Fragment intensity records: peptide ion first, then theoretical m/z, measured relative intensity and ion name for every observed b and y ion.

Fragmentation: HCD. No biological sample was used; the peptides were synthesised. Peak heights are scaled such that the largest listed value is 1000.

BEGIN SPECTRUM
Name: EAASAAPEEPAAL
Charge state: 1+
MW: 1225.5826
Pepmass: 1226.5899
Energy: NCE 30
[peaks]
201.09[40] [b2]
203.14[60] [y2]
272.12[110] [b3]
274.18[30] [y3]
359.16[60] [b4]
371.23[1000] [y4]
430.19[180] [b5]
500.27[140] [y5]
501.23[240] [b6]
726.37[800] [y7]
727.33[40] [b8]
797.40[160] [y8]
856.37[80] [b9]
END SPECTRUM

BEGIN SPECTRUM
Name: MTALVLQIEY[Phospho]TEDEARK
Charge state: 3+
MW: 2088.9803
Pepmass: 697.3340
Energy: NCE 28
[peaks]
147.11[130] [y1]
233.10[230] [b2]
304.13[160] [b3]
374.25[50] [y3]
417.22[150] [b4]
503.29[50] [y4]
610.75[30] [y9 2+]
618.32[50] [y5]
667.29[150] [y10 2+]
731.32[1000] [y11 2+]
747.36[40] [y6]
787.86[550] [y12 2+]
837.39[460] [y13 2+]
848.41[110] [y7]
893.93[250] [y14 2+]
929.45[450] [y15 2+]
979.98[280] [y16 2+]
1091.44[120] [y8]
1220.48[200] [y9]
1333.57[170] [y10]
END SPECTRUM

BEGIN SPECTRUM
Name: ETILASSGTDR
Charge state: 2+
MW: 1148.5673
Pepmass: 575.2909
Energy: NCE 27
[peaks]
175.12[50] [y1]
231.10[140] [b2]
344.18[190] [b3]
391.19[20] [y3]
403.70[20] [y8 2+]
448.22[120] [y4]
457.27[60] [b4]
460.25[20] [y9 2+]
528.30[20] [b5]
535.25[200] [y5]
622.28[800] [y6]
693.32[1000] [y7]
806.40[580] [y8]
919.48[150] [y9]
END SPECTRUM

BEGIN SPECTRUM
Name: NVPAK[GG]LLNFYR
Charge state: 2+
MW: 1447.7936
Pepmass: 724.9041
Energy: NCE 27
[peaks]
214.12[50] [b2]
485.25[10] [y3]
534.30[20] [y7 2+]
569.82[10] [y8 2+]
599.29[30] [y4]
618.35[1000] [y9 2+]
667.88[30] [y10 2+]
712.38[30] [y5]
825.46[50] [y6]
1067.60[20] [y7]
1138.64[20] [y8]
1235.69[180] [y9]
END SPECTRUM

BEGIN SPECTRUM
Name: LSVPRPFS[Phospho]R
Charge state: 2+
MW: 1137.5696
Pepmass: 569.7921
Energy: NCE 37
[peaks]
175.12[710] [y1]
201.12[1000] [b2]
553.35[250] [b5]
964.47[80] [b8]
END SPECTRUM

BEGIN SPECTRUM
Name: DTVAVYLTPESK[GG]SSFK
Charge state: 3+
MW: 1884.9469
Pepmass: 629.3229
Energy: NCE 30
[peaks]
147.11[50] [y1]
217.08[270] [b2]
294.18[30] [y2]
316.15[140] [b3]
381.21[20] [y3]
387.19[170] [b4]
463.73[10] [y7 2+]
468.25[80] [y4]
486.26[50] [b5]
512.26[510] [y8 2+]
562.78[190] [y9 2+]
619.32[20] [y10 2+]
649.32[30] [b6]
700.86[80] [y11 2+]
710.38[30] [y5]
750.39[40] [y12 2+]
762.40[20] [b7]
785.91[40] [y13 2+]
797.42[130] [y6]
835.44[10] [y14 2+]
926.46[80] [y7]
1023.51[1000] [y8]
1124.56[300] [y9]
1237.64[100] [y10]
1400.71[30] [y11]
END SPECTRUM

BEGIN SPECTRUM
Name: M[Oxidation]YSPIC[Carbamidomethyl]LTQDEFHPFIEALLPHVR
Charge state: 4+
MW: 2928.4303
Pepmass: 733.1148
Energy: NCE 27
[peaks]
175.12[30] [y1]
206.13[10] [y3 2+]
254.65[260] [y4 2+]
274.19[20] [y2]
311.11[650] [b2]
311.20[60] [y5 2+]
367.74[20] [y6 2+]
398.14[380] [b3]
403.26[30] [y7 2+]
411.25[30] [y3]
476.94[10] [y12 3+]
495.19[20] [b4]
508.30[1000] [y4]
607.32[20] [y15 3+]
608.27[100] [b5]
621.38[160] [y5]
646.38[100] [y11 2+]
650.01[10] [y16 3+]
683.69[80] [y17 3+]
714.91[40] [y12 2+]
721.38[30] [y18 3+]
734.47[40] [y6]
768.31[80] [b6]
774.73[80] [y19 3+]
788.44[40] [y13 2+]
805.50[60] [y7]
812.42[30] [y20 3+]
844.77[630] [y21 3+]
852.96[50] [y14 2+]
873.78[330] [y22 3+]
881.39[50] [b7]
910.48[130] [y15 2+]
934.55[50] [y8]
941.91[20] [b15 2+]
974.51[130] [y16 2+]
998.45[30] [b16 2+]
1025.03[240] [y17 2+]
1047.63[20] [y9]
1062.97[60] [b17 2+]
1081.57[100] [y18 2+]
1098.49[120] [b18 2+]
1155.03[60] [b19 2+]
1161.59[130] [y19 2+]
1291.75[70] [y11]
END SPECTRUM

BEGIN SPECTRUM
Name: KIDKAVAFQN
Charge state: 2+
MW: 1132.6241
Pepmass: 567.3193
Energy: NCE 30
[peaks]
133.06[920] [y1]
242.19[240] [b2]
261.12[720] [y2]
357.21[280] [b3]
408.19[280] [y3]
437.26[280] [b8 2+]
479.22[280] [y4]
485.31[280] [b4]
501.29[480] [b9 2+]
556.35[320] [b5]
655.41[760] [b6]
726.45[720] [b7]
777.43[120] [y7]
873.52[1000] [b8]
892.45[720] [y8]
1001.58[440] [b9]
1005.54[360] [y9]
END SPECTRUM

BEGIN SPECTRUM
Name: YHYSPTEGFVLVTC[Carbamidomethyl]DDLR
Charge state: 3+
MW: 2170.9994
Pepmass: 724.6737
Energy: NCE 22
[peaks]
175.12[70] [y1]
288.20[100] [y2]
301.13[30] [b2]
390.17[80] [y6 2+]
439.71[100] [y7 2+]
468.20[110] [b8 2+]
496.25[100] [y8 2+]
518.26[60] [y4]
541.73[390] [b9 2+]
545.78[40] [y9 2+]
591.27[590] [b10 2+]
647.81[450] [b11 2+]
678.29[360] [y5]
697.34[220] [b12 2+]
747.87[160] [b13 2+]
779.34[1000] [y6]
878.40[650] [y7]
935.39[220] [b8]
991.49[540] [y8]
1082.46[400] [b9]
1090.56[30] [y9]
1181.53[420] [b10]
1294.61[170] [b11]
END SPECTRUM